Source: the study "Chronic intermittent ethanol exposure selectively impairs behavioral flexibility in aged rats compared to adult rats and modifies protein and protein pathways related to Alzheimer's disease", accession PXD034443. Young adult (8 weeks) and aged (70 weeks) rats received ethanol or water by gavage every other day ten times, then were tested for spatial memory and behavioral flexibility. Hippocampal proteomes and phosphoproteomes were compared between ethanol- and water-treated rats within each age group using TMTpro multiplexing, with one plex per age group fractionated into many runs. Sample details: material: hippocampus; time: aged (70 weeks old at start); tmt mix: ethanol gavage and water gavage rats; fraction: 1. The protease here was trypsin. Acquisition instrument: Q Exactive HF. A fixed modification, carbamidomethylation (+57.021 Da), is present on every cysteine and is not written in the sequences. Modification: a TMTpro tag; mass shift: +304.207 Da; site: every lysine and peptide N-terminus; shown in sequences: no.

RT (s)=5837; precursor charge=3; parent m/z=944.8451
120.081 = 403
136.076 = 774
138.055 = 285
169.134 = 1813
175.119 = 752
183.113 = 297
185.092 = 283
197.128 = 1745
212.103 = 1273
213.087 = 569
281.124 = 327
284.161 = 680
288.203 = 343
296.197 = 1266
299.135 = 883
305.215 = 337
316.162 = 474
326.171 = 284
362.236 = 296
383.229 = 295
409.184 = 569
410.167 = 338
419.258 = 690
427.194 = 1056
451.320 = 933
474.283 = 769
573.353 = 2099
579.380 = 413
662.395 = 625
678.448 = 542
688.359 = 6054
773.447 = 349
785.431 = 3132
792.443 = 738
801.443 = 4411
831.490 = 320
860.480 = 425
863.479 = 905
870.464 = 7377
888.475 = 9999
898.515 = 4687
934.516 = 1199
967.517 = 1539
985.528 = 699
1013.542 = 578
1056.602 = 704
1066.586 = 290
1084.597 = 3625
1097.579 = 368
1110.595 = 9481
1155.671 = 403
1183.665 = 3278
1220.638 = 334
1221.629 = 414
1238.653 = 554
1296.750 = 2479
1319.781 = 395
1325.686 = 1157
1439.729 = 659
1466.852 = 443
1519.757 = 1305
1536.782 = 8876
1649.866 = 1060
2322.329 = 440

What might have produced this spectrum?
GGPGDISPVVLPNSQPDLPDVWLR
Conf.: very strong
Also possible: -

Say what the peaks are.
169.134 int(PV-CO) | 175.119 y1 | 185.092 int(SP) | 197.128 int(PV) | 212.103 int(PN) | 213.087 int(PD) | 281.124 int(PNS-H2O) | 284.161 int(SPV) | 288.203 y2 | 296.197 int(PVV) | 299.135 int(PNS) | 305.215 tag ion | 326.171 int(PDL) | 362.236 b1 | 383.229 int(SPVV) | 419.258 b2 | 427.194 int(PNSQ) | 474.283 y3 | 573.353 y4 | 688.359 b5 | 773.447 a6 | 785.431 y6 | 801.443 b6 | 860.480 a7 | 870.464 b7-H2O | 888.475 b7 | 898.515 y7 | 967.517 b8-H2O | 985.528 b8 | 1013.542 y8 | 1056.602 a9 | 1066.586 b9-H2O | 1084.597 b9 | 1110.595 y9 | 1155.671 a10 | 1183.665 b10 | 1220.638 y10-H2O | 1221.629 y10-NH3 | 1238.653 y10 | 1296.750 b11 | 1325.686 y11 | 1439.729 y12 | 1519.757 y13-NH3 | 1536.782 y13 | 1649.866 y14